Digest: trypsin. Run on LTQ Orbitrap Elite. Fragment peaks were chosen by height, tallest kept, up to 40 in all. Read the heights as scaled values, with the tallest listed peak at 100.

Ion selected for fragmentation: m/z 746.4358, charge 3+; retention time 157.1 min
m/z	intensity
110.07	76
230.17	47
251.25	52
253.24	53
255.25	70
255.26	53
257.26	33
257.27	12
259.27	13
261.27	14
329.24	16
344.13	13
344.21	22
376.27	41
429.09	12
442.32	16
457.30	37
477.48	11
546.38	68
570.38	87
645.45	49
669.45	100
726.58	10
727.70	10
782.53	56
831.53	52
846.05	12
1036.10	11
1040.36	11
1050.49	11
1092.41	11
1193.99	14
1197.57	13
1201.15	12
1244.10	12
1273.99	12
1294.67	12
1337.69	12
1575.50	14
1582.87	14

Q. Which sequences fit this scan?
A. [TMT6plex]-NLLVIPMDGSHWVGIK[TMT6plex]
Match confidence: 99%

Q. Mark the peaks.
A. y1 at 376.27; y3 at 546.38; y4 at 645.45; y5 at 831.53; b1 at 344.21; b2 at 457.30; b3 at 570.38; b4 at 669.45; b5 at 782.53; int(PMD) at 344.13; immonium H at 110.07; whole tag at 230.17

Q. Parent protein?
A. glucuronosyltransferase (A0A3Q2GNB6), residues 58 to 73; number of other genes with the same peptide: 9.

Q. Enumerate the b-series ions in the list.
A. b1, b2, b3, b4 and b5.